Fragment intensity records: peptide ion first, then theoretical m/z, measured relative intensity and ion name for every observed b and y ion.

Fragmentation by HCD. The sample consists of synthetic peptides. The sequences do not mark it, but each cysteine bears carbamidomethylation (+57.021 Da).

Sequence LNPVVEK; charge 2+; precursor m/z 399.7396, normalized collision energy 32
147.113  21 "y1"; 228.134  31 "b2"; 276.155  28 "y2"; 286.176  34 "y5++"; 375.224  60 "y3"; 474.292  20 "y4"; 571.345  100 "y5"; 685.388  12 "y6"

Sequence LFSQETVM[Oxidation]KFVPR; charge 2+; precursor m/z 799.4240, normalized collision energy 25
175.119  7 "y1"; 261.160  7 "b2"; 272.172  47 "y2"; 371.240  25 "y3"; 518.309  19 "y4"; 646.404  7 "y5"; 669.348  100 "y11++"; 742.882  8 "y12++"; 793.439  7 "y6"; 892.507  9 "y7";
993.555  21 "y8"; 1326.676  20 "b11"

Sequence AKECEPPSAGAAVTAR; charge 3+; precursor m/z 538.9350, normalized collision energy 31
175.119  12 "y1"; 200.139  9 "b2"; 223.640  3 "y4++"; 246.156  8 "y2"; 259.158  3 "y5++"; 294.677  3 "y6++"; 309.631  2 "b5++"; 323.188  1 "y7++"; 329.182  4 "b3"; 347.204  56 "y3";
358.158  19 "b6++"; 358.706  1 "y8++"; 406.684  6 "b7++"; 446.272  76 "y4"; 450.200  8 "b8++"; 450.749  11 "y10++"; 485.719  7 "b9++"; 489.213  4 "b4"; 499.275  41 "y11++"; 514.229  20 "b10++";
517.309  100 "y5"; 549.748  9 "b11++"; 585.266  4 "b12++"; 588.346  32 "y6"; 618.255  37 "b5"; 634.801  1 "b13++"; 645.368  100 "y7"; 715.308  21 "b6"; 716.405  26 "y8"; 803.437  27 "y9";
899.393  15 "b8"; 900.490  9 "y10"; 970.430  9 "b9"; 997.543  1 "y11"; 1027.451  13 "b10"; 1098.488  4 "b11"; 1169.526  3 "b12"

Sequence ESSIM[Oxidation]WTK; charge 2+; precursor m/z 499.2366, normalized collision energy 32
147.113  26 "y1"; 217.082  5 "b2"; 248.160  33 "y2"; 291.141  1 "y4++"; 304.114  1 "b3"; 347.683  9 "y5++"; 391.199  4 "y6++"; 434.240  48 "y3"; 434.715  1 "y7++"; 581.275  100 "y4";
694.359  21 "y5"; 781.391  29 "y6"; 868.423  9 "y7"

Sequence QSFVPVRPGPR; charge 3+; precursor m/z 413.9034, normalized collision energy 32
175.119  4 "y1"; 213.627  1 "y4++"; 216.098  1 "b2"; 272.172  1 "y2"; 291.677  2 "y5++"; 329.193  1 "y3"; 341.211  4 "y6++"; 363.166  1 "b3"; 389.738  100 "y7++"; 426.246  16 "y4";
439.272  16 "y8++"; 512.806  21 "y9++"; 533.296  1 "b10++"; 556.322  14 "y10++"; 582.347  1 "y5"; 681.415  1 "y6"; 778.468  3 "y7"

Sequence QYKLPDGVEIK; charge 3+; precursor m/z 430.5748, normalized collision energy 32
147.113  99 "y1"; 244.658  10 "y4++"; 260.197  100 "y2"; 273.168  1 "y5++"; 292.129  3 "b2"; 379.208  39 "y7++"; 389.239  42 "y3"; 420.224  10 "b3"; 435.750  1 "y8++"; 499.798  4 "y9++";
533.308  9 "b4"; 545.329  80 "y5"; 572.306  2 "b10++"; 660.356  60 "y6"; 745.388  1 "b6"; 757.409  57 "y7"; 802.409  1 "b7"; 870.493  10 "y8"; 901.478  1 "b8"

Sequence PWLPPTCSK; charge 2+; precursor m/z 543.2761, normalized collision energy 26
147.113  1 "y1"; 234.145  1 "y2"; 284.139  63 "b2"; 345.168  4 "y6++"; 394.175  1 "y3"; 397.223  34 "b3"; 401.710  1 "y7++"; 494.276  1 "b4"; 495.223  1 "y4"; 592.276  5 "y5";
689.329  100 "y6"; 802.413  35 "y7"; 852.407  1 "b7"; 988.492  6 "y8"

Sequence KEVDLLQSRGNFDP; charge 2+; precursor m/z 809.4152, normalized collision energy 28
116.071  19 "y1"; 231.098  7 "y2"; 258.145  6 "b2"; 357.213  6 "b3"; 472.240  11 "b4"; 585.324  7 "b5"; 694.370  14 "b12++"; 698.408  4 "b6"; 751.884  100 "b13++"; 792.363  10 "y7";
920.422  10 "y8"; 1033.506  12 "y9"; 1146.590  11 "y10"; 1261.617  7 "y11"; 1360.686  6 "y12"

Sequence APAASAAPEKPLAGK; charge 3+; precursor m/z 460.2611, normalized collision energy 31
147.113  29 "y1"; 169.097  58 "b2"; 204.134  9 "y2"; 240.134  34 "b3"; 275.171  15 "y3"; 311.171  6 "b4"; 398.203  10 "b5"; 420.253  68 "y8++"; 455.771  23 "y9++"; 469.241  23 "b6";
485.308  52 "y5"; 491.290  6 "y10++"; 534.806  36 "y11++"; 540.278  7 "b7"; 570.325  73 "y12++"; 605.843  72 "y13++"; 613.403  11 "y6"; 654.370  15 "y14++"; 742.446  10 "y7"; 839.499  100 "y8";
910.536  14 "y9"; 981.573  6 "y10"

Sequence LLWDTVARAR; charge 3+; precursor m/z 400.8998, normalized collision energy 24
175.119  1 "y1"; 227.175  5 "b2"; 246.156  1 "y2"; 337.209  10 "y6++"; 394.722  8 "y7++"; 473.294  1 "y4"; 487.762  100 "y8++"; 544.304  25 "y9++"; 673.410  1 "y6"; 788.437  1 "y7"

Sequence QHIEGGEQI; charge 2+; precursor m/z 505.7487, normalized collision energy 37
132.102  97 "y1"; 266.125  88 "b2"; 379.209  100 "b3"; 508.251  20 "b4"; 565.273  15 "b5"; 622.294  77 "b6"; 751.337  59 "b7"; 879.396  14 "b8"